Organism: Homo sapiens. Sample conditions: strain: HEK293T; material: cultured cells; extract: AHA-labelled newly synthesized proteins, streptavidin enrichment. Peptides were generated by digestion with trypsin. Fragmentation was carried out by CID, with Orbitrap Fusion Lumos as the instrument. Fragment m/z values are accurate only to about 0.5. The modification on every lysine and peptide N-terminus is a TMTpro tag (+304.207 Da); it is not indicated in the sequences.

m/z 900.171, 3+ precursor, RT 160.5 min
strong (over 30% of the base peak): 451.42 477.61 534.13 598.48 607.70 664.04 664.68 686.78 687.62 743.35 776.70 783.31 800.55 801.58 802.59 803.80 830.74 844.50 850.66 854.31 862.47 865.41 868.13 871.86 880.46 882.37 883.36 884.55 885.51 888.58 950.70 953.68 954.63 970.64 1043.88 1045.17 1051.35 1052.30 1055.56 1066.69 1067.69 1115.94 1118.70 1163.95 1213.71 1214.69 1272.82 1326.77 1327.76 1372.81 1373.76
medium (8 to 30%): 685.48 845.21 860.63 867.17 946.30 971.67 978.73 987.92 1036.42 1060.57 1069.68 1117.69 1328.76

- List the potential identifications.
  SYELGVLFLPSAFGLDSFK
Confidence: high, 99%

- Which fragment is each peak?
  {"451.42": "y1", "598.48": "y2", "664.04": "b9^2+", "685.48": "y3", "743.35": "y11^2+", "800.55": "y4", "865.41": "b13^2+", "953.68": "b6", "954.63": "b6 isotope", "970.64": "y6", "971.67": "y6 isotope", "1051.35": "b17^2+", "1066.69": "b7", "1117.69": "y7", "1213.71": "b8", "1326.77": "b9", "1372.81": "y10", "1373.76": "y10 isotope"}

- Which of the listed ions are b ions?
  b6, b7, b8, b9, b13 and b17.